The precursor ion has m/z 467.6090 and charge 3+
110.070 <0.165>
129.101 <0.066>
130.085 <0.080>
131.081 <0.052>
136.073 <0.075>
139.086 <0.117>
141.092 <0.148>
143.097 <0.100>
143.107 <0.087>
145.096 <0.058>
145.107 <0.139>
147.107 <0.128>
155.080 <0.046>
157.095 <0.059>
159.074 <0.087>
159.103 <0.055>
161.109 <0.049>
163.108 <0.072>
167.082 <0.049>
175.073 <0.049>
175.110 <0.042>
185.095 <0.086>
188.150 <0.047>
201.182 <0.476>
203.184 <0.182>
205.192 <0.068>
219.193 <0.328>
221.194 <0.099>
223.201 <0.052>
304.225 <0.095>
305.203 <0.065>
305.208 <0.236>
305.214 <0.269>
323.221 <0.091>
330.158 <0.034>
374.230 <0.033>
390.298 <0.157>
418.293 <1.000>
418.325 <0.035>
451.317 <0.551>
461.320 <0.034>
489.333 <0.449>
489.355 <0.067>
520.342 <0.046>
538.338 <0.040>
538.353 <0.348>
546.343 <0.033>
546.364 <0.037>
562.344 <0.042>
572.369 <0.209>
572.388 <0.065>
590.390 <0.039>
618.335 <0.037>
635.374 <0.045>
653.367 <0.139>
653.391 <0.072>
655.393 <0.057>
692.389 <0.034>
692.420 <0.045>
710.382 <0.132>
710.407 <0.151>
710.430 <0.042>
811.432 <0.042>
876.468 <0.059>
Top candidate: [+304.2054]-LATTGN[+0.9840]SK[+304.2054] (0.95)
Error: -5.7 ppm
Matched intensity: 46%
Measured neutral mass: 1399.805 Da
Residues whose order the peaks leave open: none
Ion assignments: 451.317 is y1+ | 538.353 is y2+ | 653.367 is y3+ | 710.407 is y4+ | 811.432 is y5+ | 418.293 is b1+ | 489.333 is b2+ | 590.390 is b3+ | 520.342 is y2-H2O+ | 635.374 is y3-H2O+ | 692.389 is y4-H2O+ | 572.369 is b3-H2O+ | 390.298 is a1+ | 131.081 is internal TG-CO | 159.074 is internal TG | 305.214 is cleaved tag

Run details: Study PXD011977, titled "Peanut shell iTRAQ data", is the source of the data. The sample comes from Arachis hypogaea. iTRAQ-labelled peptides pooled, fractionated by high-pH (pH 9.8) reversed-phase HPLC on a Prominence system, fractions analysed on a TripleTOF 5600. The sample: run type: fraction series; material: shell; extract: high-pH reversed-phase peptide fraction; itraq channels: mixed treatment conditions. The protease here was trypsin. Mass spectrometer used: TripleTOF 5600.